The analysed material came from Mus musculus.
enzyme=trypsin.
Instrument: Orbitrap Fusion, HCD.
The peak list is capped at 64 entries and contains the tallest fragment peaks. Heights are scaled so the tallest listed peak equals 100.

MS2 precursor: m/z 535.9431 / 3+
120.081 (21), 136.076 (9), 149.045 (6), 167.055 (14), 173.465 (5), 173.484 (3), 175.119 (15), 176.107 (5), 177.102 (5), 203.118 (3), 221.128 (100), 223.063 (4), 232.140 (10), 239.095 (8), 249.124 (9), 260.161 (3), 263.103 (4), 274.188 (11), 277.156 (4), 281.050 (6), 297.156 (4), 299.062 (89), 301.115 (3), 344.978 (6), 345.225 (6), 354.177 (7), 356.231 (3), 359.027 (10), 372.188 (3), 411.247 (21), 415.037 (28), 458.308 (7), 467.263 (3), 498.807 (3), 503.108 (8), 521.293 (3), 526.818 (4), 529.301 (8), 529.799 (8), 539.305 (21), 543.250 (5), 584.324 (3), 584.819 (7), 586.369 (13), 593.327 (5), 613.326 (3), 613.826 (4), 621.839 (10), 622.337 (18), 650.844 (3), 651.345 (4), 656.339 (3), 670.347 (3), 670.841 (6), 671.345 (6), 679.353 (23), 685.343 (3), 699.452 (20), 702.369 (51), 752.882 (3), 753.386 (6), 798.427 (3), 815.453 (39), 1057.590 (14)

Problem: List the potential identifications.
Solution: TFDGQK(+114.04)LYQHVR
Probability correct: 0.99

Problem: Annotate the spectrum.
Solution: 175.119 y1, 274.188 y2, 411.247 y3, 539.305 y4, 702.369 y5, 815.453 y6, 1057.590 y7, 529.301 y7 2+, 593.327 y8 2+, 621.839 y9 2+, 679.353 y10 2+, 752.882 y11 2+, 249.124 b2, 521.293 y4-H2O, 685.343 y5-NH3, 798.427 y6-NH3, 584.819 y8-NH3 2+, 613.326 y9-NH3 2+, 670.347 y10-H2O 2+, 670.841 y10-NH3 2+, 221.128 a2, 263.103 int. FD, 277.156 int. LY, 301.115 int. DGQ, 356.231 int. K(+114.04)L, 543.250 int. DGQK(+114.04), 120.081 imm. F, 136.076 imm. Y, 529.799 y7 2+ 13C, 671.345 y10-NH3 2+ 13C, 753.386 y11 2+ 13C

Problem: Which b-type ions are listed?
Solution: b2.

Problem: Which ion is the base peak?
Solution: m/z: 221.128 | Ion: a2 | Description: the first 2 residues (TF), charge 1+, minus CO